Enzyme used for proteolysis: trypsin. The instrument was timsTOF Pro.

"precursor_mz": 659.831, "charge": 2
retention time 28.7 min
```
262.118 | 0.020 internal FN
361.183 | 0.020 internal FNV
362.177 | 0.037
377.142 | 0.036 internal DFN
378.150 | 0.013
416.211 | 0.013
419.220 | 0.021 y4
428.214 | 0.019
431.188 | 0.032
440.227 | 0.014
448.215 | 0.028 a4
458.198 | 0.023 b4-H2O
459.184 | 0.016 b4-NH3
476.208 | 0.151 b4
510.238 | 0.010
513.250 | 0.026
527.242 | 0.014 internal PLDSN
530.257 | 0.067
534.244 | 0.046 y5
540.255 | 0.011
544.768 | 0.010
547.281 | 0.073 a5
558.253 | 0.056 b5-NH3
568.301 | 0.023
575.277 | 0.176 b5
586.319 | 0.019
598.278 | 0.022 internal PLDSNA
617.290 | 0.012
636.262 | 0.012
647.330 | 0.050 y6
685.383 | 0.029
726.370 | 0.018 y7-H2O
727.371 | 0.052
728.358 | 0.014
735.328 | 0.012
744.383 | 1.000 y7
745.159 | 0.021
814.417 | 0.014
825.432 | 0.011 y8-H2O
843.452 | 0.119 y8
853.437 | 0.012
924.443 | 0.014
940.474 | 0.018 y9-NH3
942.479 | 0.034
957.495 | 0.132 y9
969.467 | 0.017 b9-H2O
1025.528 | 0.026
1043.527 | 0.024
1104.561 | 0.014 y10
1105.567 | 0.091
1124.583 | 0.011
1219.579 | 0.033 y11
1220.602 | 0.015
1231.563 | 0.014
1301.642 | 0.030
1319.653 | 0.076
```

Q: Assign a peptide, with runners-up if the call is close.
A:
  VDFNVPLDSNAK | 99%

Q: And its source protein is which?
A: Phosphoglycerate kinase (PDIGIT_LOCUS637, A0A9W4U2F6), residues 23 to 34.

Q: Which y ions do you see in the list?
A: y4, y5, y6, y7, y8, y9, y10 and y11.

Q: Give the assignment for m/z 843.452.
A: m/z 843.452 corresponds to y8, i.e. the last 8 residues (VPLDSNAK), charge 1+.